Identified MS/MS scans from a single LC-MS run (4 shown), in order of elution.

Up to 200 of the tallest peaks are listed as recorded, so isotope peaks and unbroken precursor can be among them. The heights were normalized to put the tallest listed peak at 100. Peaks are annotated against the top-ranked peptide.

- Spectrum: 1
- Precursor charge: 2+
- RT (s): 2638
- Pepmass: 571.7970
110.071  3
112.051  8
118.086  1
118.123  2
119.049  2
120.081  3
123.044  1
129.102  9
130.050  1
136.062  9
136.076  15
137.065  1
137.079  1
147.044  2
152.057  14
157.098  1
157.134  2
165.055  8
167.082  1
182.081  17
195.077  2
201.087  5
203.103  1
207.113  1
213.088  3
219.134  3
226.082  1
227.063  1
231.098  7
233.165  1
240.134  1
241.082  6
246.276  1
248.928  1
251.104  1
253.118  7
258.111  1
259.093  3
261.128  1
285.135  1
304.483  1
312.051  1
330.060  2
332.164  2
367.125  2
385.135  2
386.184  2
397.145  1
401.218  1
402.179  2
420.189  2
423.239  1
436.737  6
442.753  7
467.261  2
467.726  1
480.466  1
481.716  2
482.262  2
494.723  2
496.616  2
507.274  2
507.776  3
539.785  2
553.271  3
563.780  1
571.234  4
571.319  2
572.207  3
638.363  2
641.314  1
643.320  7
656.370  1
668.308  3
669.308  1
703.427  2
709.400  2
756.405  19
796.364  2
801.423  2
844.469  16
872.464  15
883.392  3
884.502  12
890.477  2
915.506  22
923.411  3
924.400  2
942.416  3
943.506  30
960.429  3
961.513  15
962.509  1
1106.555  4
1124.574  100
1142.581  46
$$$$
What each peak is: 182.08 (y1); 253.12 (y2); 643.32 (y5); 756.41 (y6); 884.50 (y7); 442.75 (y7++); 507.27 (y8++); 259.09 (b2); 656.37 (b5); 890.48 (b7); 961.51 (b8); 241.08 (b2-H2O); 482.26 (b4-H2O); 638.36 (b5-H2O); 801.42 (b6-H2O); 401.22 (b6-H2O++); 872.46 (b7-H2O); 436.74 (b7-H2O++); 943.51 (b8-H2O); 231.10 (a2); 1142.58 (precursor); 136.08 (immonium Y); 137.08 (immonium Y M+1); 962.51 (b8 M+1)
Candidate: EEKLRYAAY - 99%
Elemental formula: C52H79N13O16
Mass error: +2.3 ppm
Backbone bonds with an ion: 7 of 8
Order taken from the database: Y6-A7

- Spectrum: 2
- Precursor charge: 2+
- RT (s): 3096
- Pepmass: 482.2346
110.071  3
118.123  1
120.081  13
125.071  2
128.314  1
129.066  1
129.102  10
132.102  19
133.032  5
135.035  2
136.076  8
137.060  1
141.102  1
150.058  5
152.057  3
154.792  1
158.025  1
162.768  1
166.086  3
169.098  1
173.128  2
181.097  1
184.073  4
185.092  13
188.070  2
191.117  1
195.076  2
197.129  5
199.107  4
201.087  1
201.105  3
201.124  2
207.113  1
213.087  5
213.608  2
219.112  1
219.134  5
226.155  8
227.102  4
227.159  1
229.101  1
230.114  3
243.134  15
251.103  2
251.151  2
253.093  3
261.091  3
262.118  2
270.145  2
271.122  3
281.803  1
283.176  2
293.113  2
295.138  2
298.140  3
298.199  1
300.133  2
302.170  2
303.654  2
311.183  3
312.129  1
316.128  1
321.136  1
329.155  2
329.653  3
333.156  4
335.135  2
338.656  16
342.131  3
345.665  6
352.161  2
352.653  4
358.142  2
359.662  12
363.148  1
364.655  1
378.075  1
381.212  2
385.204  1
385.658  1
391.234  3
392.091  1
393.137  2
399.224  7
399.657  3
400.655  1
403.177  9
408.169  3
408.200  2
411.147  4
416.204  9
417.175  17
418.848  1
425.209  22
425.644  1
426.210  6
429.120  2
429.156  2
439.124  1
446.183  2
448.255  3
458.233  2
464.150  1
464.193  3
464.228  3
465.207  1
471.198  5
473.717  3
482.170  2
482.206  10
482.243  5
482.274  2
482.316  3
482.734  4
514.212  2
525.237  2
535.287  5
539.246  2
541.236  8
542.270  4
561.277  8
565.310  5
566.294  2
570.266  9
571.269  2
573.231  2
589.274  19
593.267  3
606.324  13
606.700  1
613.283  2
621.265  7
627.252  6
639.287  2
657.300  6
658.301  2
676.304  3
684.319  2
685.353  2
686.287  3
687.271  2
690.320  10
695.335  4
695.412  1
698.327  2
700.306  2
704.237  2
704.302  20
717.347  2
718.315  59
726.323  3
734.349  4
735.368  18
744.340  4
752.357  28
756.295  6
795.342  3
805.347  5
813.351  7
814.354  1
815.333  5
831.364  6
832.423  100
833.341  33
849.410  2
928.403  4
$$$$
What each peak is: 166.09 (y1); 391.23 (y3); 448.26 (y4); 535.29 (y5); 606.32 (y6); 735.37 (y7); 832.42 (y8); 229.10 (b2); 358.14 (b3); 573.23 (b6); 408.20 (y8-NH3++); 201.11 (a2); 473.72 (precursor-NH3++); 283.18 (int. GPK); 298.14 (int. PEA); 539.25 (int. PEASGP); 120.08 (immonium F)
Candidate: MPEASGPKF - 99%
Elemental formula: C43H66N10O13S
Mass error: +1.5 ppm
Backbone bonds with an ion: 7 of 8
Order taken from the database: P7-K8

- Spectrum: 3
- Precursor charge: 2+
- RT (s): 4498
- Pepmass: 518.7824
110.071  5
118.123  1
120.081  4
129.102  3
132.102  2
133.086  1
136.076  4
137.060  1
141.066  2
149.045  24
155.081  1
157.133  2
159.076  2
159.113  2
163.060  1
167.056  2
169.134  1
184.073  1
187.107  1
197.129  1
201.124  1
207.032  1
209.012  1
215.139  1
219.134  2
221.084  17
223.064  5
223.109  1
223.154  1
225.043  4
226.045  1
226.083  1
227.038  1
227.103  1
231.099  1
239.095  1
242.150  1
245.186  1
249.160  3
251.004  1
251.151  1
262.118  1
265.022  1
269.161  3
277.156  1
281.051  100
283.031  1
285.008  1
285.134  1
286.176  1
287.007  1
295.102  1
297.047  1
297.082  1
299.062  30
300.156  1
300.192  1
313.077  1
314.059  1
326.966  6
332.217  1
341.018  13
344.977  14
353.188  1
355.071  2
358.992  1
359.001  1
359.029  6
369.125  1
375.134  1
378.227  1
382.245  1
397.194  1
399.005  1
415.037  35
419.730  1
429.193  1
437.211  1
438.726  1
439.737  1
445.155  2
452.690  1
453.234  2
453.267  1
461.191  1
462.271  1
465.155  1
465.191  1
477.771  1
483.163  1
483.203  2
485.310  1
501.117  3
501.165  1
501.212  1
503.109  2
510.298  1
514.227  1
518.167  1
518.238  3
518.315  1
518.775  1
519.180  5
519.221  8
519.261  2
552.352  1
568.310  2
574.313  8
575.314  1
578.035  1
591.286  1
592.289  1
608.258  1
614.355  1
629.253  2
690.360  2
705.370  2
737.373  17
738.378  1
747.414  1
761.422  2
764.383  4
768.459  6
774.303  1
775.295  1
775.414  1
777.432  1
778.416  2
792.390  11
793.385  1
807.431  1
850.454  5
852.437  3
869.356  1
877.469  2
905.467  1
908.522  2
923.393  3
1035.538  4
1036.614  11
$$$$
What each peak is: 132.10 (y1); 245.19 (y2); 382.25 (y3); 568.31 (y5); 705.37 (y6); 353.19 (y6++); 852.44 (y7); 905.47 (b8); 453.23 (b8++); 157.13 (a2); 877.47 (a8); 110.07 (immonium H); 120.08 (immonium F)
Candidate: ALFHGEHLL - 90%
Elemental formula: C49H73N13O12
Mass error: +0.1 ppm
Backbone bonds with an ion: 6 of 8
Order taken from the database: A1-L2, G5-E6

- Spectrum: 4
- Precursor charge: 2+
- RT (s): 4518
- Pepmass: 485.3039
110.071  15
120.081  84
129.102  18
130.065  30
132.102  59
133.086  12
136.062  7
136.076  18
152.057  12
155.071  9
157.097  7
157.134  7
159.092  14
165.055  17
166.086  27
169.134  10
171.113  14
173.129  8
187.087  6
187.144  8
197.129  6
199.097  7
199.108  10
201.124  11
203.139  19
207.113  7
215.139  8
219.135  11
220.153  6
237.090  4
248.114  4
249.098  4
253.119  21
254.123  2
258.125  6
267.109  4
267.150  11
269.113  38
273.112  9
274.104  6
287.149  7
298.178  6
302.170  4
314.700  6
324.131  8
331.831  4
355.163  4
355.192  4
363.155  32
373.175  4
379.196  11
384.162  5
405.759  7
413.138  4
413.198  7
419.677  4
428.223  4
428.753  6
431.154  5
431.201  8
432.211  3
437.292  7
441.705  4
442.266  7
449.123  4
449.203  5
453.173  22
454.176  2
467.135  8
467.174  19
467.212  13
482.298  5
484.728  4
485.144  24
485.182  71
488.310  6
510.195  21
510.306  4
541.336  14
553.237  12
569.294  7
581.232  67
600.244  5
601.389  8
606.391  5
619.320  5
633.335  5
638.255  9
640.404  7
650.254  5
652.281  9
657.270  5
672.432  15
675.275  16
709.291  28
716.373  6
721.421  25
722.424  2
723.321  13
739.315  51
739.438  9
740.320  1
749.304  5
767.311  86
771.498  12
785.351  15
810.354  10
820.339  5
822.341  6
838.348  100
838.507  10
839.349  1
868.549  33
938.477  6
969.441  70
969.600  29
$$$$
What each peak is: 132.10 (y1); 488.31 (y4); 601.39 (y5); 672.43 (y6); 771.50 (y7); 868.55 (y8); 199.11 (b2); 298.18 (b3); 482.30 (b5); 739.44 (b7); 838.51 (b8); 721.42 (b7-H2O); 171.11 (a2); 969.60 (precursor); 722.42 (b7-H2O M+1)
Candidate: TPVALKEVL - 90%
Elemental formula: C45H80N10O13
Mass error: +2.7 ppm
Backbone bonds with an ion: 7 of 8
Order taken from the database: K6-E7

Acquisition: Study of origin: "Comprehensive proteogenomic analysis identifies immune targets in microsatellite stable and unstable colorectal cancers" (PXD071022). The sample was obtained from Homo sapiens. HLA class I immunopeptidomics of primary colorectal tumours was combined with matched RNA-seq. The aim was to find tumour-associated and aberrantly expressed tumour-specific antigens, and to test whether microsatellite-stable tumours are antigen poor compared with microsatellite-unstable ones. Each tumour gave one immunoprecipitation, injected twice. Recorded for this sample: material: primary tumor tissue (rectum); clinical group: rectum adenocarcinoma; extract: HLA class I peptides (W6/32 immunoprecipitation). The spectra come from peptides that were not subjected to protease digestion. MS used: Orbitrap Ascend.